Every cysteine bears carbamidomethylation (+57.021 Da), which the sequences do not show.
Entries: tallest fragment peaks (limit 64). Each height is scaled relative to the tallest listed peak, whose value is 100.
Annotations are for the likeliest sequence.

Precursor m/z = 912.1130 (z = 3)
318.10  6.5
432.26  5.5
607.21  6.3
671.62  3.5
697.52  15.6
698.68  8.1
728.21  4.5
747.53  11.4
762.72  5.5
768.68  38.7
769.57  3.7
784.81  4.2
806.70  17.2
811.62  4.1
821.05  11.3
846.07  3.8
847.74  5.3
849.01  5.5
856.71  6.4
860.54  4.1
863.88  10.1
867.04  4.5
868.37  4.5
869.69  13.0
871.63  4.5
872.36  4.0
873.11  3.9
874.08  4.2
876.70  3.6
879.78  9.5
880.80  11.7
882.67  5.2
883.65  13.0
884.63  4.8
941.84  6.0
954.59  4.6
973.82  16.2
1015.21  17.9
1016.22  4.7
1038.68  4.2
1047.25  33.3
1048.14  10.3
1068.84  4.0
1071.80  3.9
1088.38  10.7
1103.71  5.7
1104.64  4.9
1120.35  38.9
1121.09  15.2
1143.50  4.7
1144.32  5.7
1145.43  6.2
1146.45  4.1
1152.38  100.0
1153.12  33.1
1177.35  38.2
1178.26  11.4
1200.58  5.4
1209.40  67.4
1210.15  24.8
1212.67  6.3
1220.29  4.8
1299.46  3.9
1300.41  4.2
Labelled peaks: y8 = 883.65; y9 +A = 954.59; y10 +N = 1068.84; y12 +SG = 1212.67; y13++ +E = 671.62; y14++ +L = 728.21; y16++ +GE = 821.05; y17++ +A = 856.71; y20++ +M[Dioxidation]MS = 1047.25; y22++ +PI = 1152.38; y22+++ = 768.68; y23++ +N = 1209.40; y23+++ = 806.70; b3 +M[Oxidation]GI = 318.10; b4 +N = 432.26; y6 or b13++ = 697.52; y8 M+1 = 884.63
Candidate: M[Oxidation]GINPIM[Dioxidation]MSAGELESGNAGEPAKLIR
Estimated probability: 0.50
Alternative assignments: M[Oxidation]GINPIMM[Dioxidation]SAGELESGNAGEPAKLIR, 0.40
The peaks do not settle the modification site.
Neutral mass: 2733.317 Da

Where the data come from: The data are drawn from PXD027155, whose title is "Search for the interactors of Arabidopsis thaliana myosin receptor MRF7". Species: Arabidopsis thaliana. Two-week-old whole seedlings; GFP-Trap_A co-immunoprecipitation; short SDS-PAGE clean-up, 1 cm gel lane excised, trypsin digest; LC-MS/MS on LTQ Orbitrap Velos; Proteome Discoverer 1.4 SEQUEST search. Recorded for this sample: strain: Col-0; material: whole seedlings; genotype: wild type; treatment: GFP-Trap pull-down; time: 2 weeks; medium: half-strength MS agar; extract: GFP-Trap co-immunoprecipitate, in-gel trypsin digest. The digesting enzyme was trypsin. Fragmentation was carried out by CID, with LTQ Orbitrap Velos as the instrument. The fragment scans are low resolution (about ±0.5 m/z).